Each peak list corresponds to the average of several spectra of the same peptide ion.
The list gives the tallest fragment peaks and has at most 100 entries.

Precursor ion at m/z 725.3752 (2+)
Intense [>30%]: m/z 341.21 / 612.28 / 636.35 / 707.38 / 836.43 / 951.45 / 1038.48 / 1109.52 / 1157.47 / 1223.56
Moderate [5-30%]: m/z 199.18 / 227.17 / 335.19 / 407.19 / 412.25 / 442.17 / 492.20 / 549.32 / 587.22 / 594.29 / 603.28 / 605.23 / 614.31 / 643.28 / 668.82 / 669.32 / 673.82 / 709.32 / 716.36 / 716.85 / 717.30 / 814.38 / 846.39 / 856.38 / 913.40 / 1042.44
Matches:
  LINASDEASTITSK, probability 99%
Chemical formula: C60H104N16O25
Share of listed intensity explained: 72%
Backbone bonds with an ion: 10 of 13
Annotation: 335.19 y3 | 549.32 y5 | 636.35 y6 | 707.38 y7 | 836.43 y8 | 951.45 y9 | 1038.48 y10 | 1109.52 y11 | 1223.56 y12 | 612.28 y12^2 | 668.82 y13^2 | 227.17 b2 | 341.21 b3 | 412.25 b4 | 614.31 b6 | 814.38 b8 | 603.28 y12-H2O^2 | 199.18 a2 | 716.36 parent-H2O^2 | 716.85 parent-NH3^2 | 669.32 y13^2 13C

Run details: Sampled organism(s): Zea mays. Fragmented by CID.